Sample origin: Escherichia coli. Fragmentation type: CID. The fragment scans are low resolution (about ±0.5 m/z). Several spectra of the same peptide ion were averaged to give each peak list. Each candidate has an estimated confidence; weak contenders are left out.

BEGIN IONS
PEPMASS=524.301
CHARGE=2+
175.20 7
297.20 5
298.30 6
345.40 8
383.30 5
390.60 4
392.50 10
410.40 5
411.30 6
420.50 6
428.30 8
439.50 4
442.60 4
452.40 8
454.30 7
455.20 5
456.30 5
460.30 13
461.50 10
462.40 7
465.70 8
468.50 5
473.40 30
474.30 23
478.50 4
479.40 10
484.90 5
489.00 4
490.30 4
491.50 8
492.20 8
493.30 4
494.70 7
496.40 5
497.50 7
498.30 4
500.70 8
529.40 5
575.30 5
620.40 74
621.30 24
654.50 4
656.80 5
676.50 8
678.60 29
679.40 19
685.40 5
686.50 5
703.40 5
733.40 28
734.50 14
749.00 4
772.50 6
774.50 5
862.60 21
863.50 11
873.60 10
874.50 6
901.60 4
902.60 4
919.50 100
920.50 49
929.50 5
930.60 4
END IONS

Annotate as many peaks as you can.
y8: 919.50
y5: 620.40
y8 M+1: 920.50
y4: 473.40
y6: 733.40
y5 M+1: 621.30
y7: 862.60
y6 M+1: 734.50
y8^2: 460.30
y7 M+1: 863.50
b8: 873.60
b4: 428.30
y3: 345.40
y1: 175.20
b4-NH3: 411.30
b8 M+1: 874.50
b3-NH3: 298.30
b3-H2O: 297.20
b6-NH3: 686.50
b6: 703.40
b6-H2O: 685.40
b4-H2O: 410.40
b5: 575.30
b7: 774.50
y8-NH3: 902.60
y8-H2O: 901.60

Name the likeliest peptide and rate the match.
#1 KGELFQAVR, probability 99%

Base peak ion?
Assignment for m/z 919.50: y8, i.e. the last 8 residues (GELFQAVR), charge 1+.